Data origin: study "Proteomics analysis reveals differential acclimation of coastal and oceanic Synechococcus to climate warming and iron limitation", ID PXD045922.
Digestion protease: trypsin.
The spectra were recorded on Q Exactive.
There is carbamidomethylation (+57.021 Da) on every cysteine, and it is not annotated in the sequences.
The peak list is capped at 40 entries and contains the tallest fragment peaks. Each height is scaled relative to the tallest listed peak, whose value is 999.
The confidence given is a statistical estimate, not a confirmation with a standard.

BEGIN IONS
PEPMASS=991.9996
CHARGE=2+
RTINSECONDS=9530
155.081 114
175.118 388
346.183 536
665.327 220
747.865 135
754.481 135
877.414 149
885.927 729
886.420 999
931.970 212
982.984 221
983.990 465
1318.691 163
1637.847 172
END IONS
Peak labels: int(PG) = 155.081 | y1 = 175.118 | y3 = 346.183 | b6 = 665.327 | y16-17(2+) = 877.414 | y16(2+) = 885.927 | precursor-18(2+) = 982.984 | y12 = 1318.691 | b15 = 1637.847
Best candidate: LVPGFEAPVNLVYSEGNR with a sodium ion in place of a proton (+21.982 Da) (unlocalised), probability 0.40
Observed mass: 1981.985 Da